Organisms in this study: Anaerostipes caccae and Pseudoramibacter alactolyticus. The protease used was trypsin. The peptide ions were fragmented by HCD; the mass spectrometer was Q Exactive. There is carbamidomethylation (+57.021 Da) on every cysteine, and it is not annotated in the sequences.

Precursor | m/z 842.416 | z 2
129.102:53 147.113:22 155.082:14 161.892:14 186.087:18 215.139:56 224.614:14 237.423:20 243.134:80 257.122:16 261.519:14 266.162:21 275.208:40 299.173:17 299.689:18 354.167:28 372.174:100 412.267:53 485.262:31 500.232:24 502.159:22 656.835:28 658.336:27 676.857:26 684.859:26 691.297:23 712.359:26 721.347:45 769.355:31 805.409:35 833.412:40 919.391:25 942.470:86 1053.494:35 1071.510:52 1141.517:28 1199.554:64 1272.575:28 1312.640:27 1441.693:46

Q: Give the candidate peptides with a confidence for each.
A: {"IEELQEHFDMHKK": "99%"}

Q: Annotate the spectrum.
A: 147.113 -> y1 | 275.208 -> y2 | 412.267 -> y3 | 658.336 -> y5 | 805.409 -> y6 | 942.470 -> y7 | 1071.510 -> y8 | 1199.554 -> y9 | 1312.640 -> y10 | 656.835 -> y10^2 | 1441.693 -> y11 | 721.347 -> y11^2 | 243.134 -> b2 | 372.174 -> b3 | 485.262 -> b4 | 1141.517 -> b9 | 1272.575 -> b10 | 769.355 -> b12^2 | 129.102 -> y1-H2O | 1053.494 -> y8-H2O | 354.167 -> b3-H2O | 215.139 -> a2 | 833.412 -> prec-H2O^2 | 266.162 -> internal HK | 500.232 -> internal EELQ

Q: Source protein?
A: Small ribosomal subunit protein uS15 (rpsO, B0M9S5, Anaerostipes caccae), residues 35 to 47.